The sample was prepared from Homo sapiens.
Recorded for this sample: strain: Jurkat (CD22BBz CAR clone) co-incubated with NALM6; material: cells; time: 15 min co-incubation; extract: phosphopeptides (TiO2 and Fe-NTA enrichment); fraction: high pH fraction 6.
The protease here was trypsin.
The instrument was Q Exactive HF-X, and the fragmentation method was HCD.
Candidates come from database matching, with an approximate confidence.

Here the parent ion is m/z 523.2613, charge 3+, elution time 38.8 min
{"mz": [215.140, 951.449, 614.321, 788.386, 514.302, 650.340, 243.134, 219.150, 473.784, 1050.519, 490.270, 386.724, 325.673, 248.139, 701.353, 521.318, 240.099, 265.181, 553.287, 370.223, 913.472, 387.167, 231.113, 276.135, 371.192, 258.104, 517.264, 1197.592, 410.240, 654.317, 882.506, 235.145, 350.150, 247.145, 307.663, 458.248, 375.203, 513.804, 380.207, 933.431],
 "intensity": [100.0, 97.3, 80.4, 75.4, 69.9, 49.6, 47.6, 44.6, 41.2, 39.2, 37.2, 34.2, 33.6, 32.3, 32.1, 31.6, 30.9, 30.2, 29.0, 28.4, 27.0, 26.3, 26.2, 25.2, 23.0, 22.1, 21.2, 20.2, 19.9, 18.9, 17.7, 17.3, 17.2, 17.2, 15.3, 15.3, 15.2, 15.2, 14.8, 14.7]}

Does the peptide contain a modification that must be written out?
Yes, specifically a SILAC label on K13.

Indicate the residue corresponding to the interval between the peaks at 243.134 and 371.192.
The peaks are 128.058 apart, matching glutamine (Q) with residue mass 128.059.

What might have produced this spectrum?
IEQFVYSSPHDNK[+4.0251] (prob. 0.99)

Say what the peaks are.
265.181: y_2; 380.207: y_3; 517.264: y_4; 614.321: y_5; 307.663: y_5++; 701.353: y_6; 788.386: y_7; 951.449: y_8; 1050.519: y_9; 1197.592: y_10; 243.134: b_2; 371.192: b_3; 933.431: y_8-H2O; 654.317: y_11-H2O++; 215.140: a_2; 219.150: int(FV-CO); 247.145: int(FV); 248.139: int(QF-CO); 276.135: int(QF); 375.203: int(QFV)

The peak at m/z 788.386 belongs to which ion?
The m/z 788.386 peak is y_7, meaning the last 7 residues (SSPHDNK), charge 1+.

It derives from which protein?
Serine--tRNA ligase, cytoplasmic (SARS1, P49591), residues 324 to 336.

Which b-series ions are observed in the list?
b2 and b3.